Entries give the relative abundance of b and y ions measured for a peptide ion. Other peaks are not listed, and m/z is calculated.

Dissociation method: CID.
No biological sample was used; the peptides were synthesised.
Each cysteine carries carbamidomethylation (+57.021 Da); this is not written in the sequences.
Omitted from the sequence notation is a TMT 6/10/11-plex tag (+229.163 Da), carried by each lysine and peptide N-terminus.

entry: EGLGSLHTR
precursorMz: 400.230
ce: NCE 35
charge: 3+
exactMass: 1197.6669
moz: [175.119, 207.116, 263.658, 276.167, 307.174, 335.685, 359.213, 392.227, 413.226, 416.234, 420.738, 462.261, 512.785, 526.310, 529.318, 586.340, 613.342, 670.363, 673.372, 786.456]
I: [90, 270, 200, 390, 210, 270, 70, 80, 999, 330, 50, 270, 110, 230, 300, 310, 100, 80, 420, 190]
ion: ["y1+", "y3++", "y4++", "y2+", "y5++", "y6++", "b1+", "y7++", "y3+", "b2+", "y8++", "b7++", "b8++", "y4+", "b3+", "b4+", "y5+", "y6+", "b5+", "b6+"]

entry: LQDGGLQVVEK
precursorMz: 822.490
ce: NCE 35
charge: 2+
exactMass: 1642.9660
moz: [343.254, 376.276, 471.313, 472.803, 505.318, 529.824, 586.340, 587.337, 604.387, 643.361, 651.367, 700.383, 703.455, 813.467, 831.514, 941.525, 944.598, 1001.619, 1040.594, 1058.641, 1139.662, 1173.668, 1268.705, 1301.726]
I: [94, 410, 102, 34, 145, 9, 854, 205, 205, 43, 34, 60, 137, 999, 43, 137, 43, 34, 188, 785, 111, 111, 299, 102]
ion: ["b1+", "y1+", "b2+", "y6++", "y2+", "y8++", "b3+", "y9++", "y3+", "b4+", "y10++", "b5+", "y4+", "b6+", "y5+", "b7+", "y6+", "y7+", "b8+", "y8+", "b9+", "y9+", "b10+", "y10+"]

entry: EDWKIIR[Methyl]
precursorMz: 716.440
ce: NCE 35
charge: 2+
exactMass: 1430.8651
moz: [302.219, 359.213, 386.784, 415.303, 474.240, 479.824, 509.292, 537.337, 565.834, 622.376, 660.319, 772.561, 958.640, 1017.577, 1073.667, 1130.661, 1243.745]
I: [40, 100, 20, 30, 569, 999, 120, 250, 260, 300, 60, 60, 669, 70, 130, 130, 280]
ion: ["y2+", "b1+", "y4++", "y3+", "b2+", "y5++", "b4++", "y6++", "b5++", "b6++", "b3+", "y4+", "y5+", "b4+", "y6+", "b5+", "b6+"]

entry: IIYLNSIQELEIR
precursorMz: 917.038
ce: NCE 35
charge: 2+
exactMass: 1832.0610
moz: [288.203, 343.254, 417.246, 456.338, 530.330, 619.402, 659.372, 689.372, 732.486, 745.914, 787.431, 846.529, 900.515, 933.561, 987.547, 1046.645, 1101.590, 1174.703, 1214.674, 1303.746, 1377.737, 1416.830, 1490.821, 1545.873, 1658.957]
I: [174, 521, 87, 565, 217, 739, 130, 174, 565, 87, 348, 391, 391, 217, 434, 304, 652, 217, 608, 304, 869, 130, 999, 348, 87]
ion: ["y2+", "b1+", "y3+", "b2+", "y4+", "b3+", "y5+", "y11++", "b4+", "y12++", "y6+", "b5+", "y7+", "b6+", "y8+", "b7+", "y9+", "b8+", "y10+", "b9+", "y11+", "b10+", "y12+", "b11+", "b12+"]